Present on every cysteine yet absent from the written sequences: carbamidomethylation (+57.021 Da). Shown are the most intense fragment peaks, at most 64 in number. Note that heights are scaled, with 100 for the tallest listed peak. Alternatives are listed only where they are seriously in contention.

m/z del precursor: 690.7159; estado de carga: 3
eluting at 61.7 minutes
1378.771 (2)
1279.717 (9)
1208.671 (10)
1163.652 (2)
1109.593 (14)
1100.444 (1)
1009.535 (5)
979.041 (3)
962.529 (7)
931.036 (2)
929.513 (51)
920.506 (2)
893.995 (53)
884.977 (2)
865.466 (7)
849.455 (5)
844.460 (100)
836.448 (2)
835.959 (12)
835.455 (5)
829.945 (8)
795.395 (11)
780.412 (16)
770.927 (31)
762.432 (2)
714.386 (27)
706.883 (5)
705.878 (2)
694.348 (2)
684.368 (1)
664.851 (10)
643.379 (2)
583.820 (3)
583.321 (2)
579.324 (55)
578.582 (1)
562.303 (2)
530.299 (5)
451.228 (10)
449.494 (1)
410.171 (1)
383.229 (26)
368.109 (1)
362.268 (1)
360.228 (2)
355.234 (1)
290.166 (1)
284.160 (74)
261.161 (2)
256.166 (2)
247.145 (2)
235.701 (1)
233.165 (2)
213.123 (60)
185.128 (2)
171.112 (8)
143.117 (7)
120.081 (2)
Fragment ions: 844.460: y13++, 284.160: b3, 213.123: b2, 579.324: y4, 893.995: y14++, 929.513: y15++, 770.927: y12++, 714.386: y11++, 383.229: b4, 795.395: y6, 664.851: y10++, 171.112: VA internal, 962.529: b16++, 143.117: VA-CO internal, 530.299: b5, 1009.535: y8, 835.455: y13-H2O++, 979.041: y16++, 120.081: immonium F, 705.878: y11-NH3++, 643.379: b6, 360.228: VFL internal, 694.348: y5, 185.128: a2, 920.506: y15-H2O++, 261.161: FL internal, 247.145: VF internal, 256.166: a3, 233.165: FL-CO internal, 583.321: y9++, 562.303: y4-NH3, 290.166: y4++, 355.234: a4
Putative peptide: [+42.0106]-AVAVFLVYRTITDFREK
Confidence: firm, 99%
Other possibilities: none
Modifications: acetylation on the N-terminus
Precursor error: -2.5 ppm
Bonds covered: 13 of 16
Protein match: Proton-activated chloride channel (PACC1, Q9H813)
Position in protein: 79-95
Taxon: Homo sapiens

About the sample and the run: The analysed material came from Homo sapiens. Fragmentation mode: HCD.